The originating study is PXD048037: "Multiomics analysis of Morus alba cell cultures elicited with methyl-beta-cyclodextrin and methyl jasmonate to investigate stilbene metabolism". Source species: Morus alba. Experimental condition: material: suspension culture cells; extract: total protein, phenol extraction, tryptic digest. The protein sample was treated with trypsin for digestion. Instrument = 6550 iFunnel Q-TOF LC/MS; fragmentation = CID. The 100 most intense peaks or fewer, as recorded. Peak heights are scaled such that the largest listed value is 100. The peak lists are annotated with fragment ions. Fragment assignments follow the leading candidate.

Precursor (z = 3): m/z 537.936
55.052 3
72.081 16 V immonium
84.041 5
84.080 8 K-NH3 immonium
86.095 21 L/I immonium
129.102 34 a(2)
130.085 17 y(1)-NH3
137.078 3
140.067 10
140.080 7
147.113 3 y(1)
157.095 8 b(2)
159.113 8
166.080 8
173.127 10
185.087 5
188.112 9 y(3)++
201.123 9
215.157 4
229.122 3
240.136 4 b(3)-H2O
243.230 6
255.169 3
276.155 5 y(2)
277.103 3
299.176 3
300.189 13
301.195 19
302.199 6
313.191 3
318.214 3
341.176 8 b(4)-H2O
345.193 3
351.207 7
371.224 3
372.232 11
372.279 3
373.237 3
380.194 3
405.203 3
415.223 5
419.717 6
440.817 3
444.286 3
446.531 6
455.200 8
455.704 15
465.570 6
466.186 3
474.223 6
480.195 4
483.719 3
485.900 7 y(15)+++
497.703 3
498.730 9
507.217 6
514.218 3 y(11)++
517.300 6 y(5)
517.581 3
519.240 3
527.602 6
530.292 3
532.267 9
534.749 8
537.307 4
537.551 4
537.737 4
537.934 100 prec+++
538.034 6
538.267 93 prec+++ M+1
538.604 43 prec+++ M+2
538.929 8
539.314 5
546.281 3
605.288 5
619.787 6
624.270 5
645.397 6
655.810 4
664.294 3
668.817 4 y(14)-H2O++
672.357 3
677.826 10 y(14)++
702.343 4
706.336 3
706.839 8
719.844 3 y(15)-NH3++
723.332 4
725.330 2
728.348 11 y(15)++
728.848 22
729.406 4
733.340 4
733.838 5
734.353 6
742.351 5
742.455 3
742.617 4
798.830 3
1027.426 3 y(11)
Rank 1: GVTTIIGGGDSVAAVEK with a calcium ion in place of two protons (+37.947 Da); the site is not settled
P(correct): 40%
Neutral mass: 1610.786 Da